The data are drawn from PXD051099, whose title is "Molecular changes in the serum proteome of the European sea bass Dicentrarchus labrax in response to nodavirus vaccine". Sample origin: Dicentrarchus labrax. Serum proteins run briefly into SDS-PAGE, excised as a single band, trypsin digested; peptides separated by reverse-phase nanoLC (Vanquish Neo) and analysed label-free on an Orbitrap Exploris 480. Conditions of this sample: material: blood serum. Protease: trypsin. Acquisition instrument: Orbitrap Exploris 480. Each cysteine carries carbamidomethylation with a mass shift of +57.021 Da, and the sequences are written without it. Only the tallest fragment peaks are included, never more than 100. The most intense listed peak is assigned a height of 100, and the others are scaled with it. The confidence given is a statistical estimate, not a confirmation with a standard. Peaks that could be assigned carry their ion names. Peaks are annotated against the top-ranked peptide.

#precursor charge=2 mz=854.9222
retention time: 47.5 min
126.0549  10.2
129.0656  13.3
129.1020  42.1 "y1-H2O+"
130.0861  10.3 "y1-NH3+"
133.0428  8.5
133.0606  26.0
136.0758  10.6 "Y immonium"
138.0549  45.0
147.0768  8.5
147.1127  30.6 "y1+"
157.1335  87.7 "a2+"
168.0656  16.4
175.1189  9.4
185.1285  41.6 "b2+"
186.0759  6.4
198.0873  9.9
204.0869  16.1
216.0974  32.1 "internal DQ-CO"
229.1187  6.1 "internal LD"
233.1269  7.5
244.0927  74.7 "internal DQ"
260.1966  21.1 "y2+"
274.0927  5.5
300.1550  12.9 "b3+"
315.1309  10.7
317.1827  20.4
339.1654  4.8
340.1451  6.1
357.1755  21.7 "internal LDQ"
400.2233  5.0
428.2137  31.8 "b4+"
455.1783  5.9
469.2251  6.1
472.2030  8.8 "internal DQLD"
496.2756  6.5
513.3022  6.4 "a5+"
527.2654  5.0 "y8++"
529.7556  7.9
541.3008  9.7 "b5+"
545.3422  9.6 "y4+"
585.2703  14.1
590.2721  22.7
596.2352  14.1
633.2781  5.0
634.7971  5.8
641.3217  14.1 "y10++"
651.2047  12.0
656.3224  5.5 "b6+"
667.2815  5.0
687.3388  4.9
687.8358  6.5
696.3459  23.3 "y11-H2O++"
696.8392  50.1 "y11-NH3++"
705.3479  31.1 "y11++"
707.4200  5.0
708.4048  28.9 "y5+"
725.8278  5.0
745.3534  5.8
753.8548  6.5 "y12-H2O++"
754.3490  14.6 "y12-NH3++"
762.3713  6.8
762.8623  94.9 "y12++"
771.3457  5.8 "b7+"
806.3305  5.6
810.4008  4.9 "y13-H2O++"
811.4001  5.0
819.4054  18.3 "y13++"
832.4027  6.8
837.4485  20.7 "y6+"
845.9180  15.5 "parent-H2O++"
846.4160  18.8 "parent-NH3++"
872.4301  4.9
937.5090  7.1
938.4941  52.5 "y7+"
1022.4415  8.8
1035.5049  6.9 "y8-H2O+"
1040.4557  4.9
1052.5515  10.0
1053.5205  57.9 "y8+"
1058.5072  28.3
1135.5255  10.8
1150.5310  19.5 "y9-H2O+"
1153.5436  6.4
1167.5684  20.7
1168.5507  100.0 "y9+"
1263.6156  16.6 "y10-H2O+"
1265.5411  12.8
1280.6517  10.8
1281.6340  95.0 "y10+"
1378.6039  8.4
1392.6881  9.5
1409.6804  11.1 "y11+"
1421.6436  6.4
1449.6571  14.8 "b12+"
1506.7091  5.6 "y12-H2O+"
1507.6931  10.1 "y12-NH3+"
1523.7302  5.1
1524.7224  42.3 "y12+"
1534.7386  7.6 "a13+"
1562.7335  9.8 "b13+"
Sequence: ALDQLDDTEYRELK 99%
Elemental formula: C73H117N19O28 | Calculated mass: 1707.8315 Da | Error: -1.0 ppm | Matched intensity: 70% | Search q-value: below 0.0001 | Source protein: Apolipoprotein A-I (LOC127362115, A0A8P4GDQ8) | Species: Dicentrarchus labrax